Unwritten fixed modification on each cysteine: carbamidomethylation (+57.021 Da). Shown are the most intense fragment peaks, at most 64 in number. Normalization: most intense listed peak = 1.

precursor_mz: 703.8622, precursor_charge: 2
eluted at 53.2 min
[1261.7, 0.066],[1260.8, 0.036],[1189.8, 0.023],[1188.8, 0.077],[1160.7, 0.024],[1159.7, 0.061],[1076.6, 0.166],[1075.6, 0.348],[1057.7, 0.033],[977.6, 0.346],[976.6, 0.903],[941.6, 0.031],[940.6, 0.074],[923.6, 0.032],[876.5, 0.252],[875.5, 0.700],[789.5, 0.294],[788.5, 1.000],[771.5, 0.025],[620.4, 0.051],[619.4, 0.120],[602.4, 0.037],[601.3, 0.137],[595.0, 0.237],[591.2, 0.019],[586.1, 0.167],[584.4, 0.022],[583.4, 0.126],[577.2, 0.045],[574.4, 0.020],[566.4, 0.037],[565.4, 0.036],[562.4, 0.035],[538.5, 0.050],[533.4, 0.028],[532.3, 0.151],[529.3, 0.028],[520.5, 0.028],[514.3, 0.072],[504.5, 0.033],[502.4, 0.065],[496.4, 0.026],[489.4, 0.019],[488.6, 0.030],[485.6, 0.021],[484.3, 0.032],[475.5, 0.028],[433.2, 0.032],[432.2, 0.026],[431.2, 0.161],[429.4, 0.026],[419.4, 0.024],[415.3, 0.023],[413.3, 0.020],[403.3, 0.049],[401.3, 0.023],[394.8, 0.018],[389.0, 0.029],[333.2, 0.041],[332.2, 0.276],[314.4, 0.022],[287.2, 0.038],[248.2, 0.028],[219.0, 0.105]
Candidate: SMIVTSPESNITK
Est. probability: 99%
Molecular formula: C59H103N15O22S
Theoretical neutral mass: 1405.7123 Da
Precursor mass error: -1.7 ppm
Explained intensity: 86%
Protein: Lon protease (lon, Q600B5)
Taxon: Mesomycoplasma hyopneumoniae
Order not fixed by the main ion series: S1-M2, P7-E8, N10-I11
Fragment annotation:
b2 219.0
y2 248.2
b3-H2O 314.4
b3 332.2
a4 403.3
b4-H2O 413.3
b4 431.2
b4 13C 432.2
y4 475.5
a5 504.5
b5-H2O 514.3
b5 532.3
b5 13C 533.4
y10 2+ 538.5
y5 562.4
y11-H2O 2+ 586.1
y11 2+ 595.0
b6-H2O 601.3
b6-H2O 13C 602.4
b6 619.4
b6 13C 620.4
y7-NH3 771.5
y7 788.5
y7 13C 789.5
y8 875.5
y8 13C 876.5
y9 976.6
y9 13C 977.6
y10-H2O 1057.7
y10 1075.6
y10 13C 1076.6
b11 1159.7
b11 13C 1160.7
y11 1188.8
y11 13C 1189.8
b12 1260.8

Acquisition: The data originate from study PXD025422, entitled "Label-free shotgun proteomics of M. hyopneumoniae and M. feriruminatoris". The study covers Mesomycoplasma hyopneumoniae 232 and Mycoplasma feriruminatoris. Whole-proteome label-free shotgun comparison of a slow-growing mycoplasma (M. hyopneumoniae) and a fast-growing one (M. feriruminatoris) to study proteome features linked to growth rate. Cells of each species were grown in their own medium, lysed with urea or SDS buffer, with two biological replicates per condition and species. Recorded for this sample: strain: 232; material: cells; medium: Hayflick medium without glucose with 0.5% sodium pyruvate; time: 48 h growth. Proteolysis was carried out with trypsin. Instrument used: LTQ Orbitrap Velos. Fragmentation used: CID. Expect fragment mass errors of up to 0.5 m/z.